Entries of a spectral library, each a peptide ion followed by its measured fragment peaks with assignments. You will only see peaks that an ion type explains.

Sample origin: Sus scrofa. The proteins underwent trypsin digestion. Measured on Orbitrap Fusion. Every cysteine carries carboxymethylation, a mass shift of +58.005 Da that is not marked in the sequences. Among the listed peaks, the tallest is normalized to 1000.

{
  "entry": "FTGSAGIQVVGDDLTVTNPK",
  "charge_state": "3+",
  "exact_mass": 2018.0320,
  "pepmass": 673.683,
  "ions": [[1059.537,1000,"y10"],[659.377,690,"y6"],[459.259,359,"y4"],[762.383,358,"b8"],[558.329,325,"y5"],[244.167,303,"y2"],[1158.606,290,"y11"],[358.211,252,"y3"],[861.451,252,"b9"],[1002.516,219,"y9"],[772.459,205,"y7"],[887.485,187,"y8"],[744.375,180,"b8-H2O"],[616.313,157,"b7-H2O"],[521.241,155,"b6"],[634.326,151,"b7"],[503.229,129,"b6-H2O"],[221.129,128,"a2"],[843.439,125,"b9-H2O"],[201.124,94,"int(TV)"],[341.185,90,"y3-NH3"],[606.331,90,"a7"],[387.155,88,"int(VGDD)"],[288.084,82,"int(GDD)"],[1041.527,81,"y10-H2O"],[1257.679,75,"y12"],[249.125,74,"b2"],[1247.604,74,"b13"],[173.129,64,"int(TV-CO)"],[960.511,63,"b10"],[442.231,62,"y4-NH3"],[226.156,61,"y2-H2O"],[1140.590,60,"y11-H2O"],[228.135,58,"int(QV)"],[200.140,53,"int(QV-CO)"],[464.219,47,"b5"]]
}
Chance of being right: 99%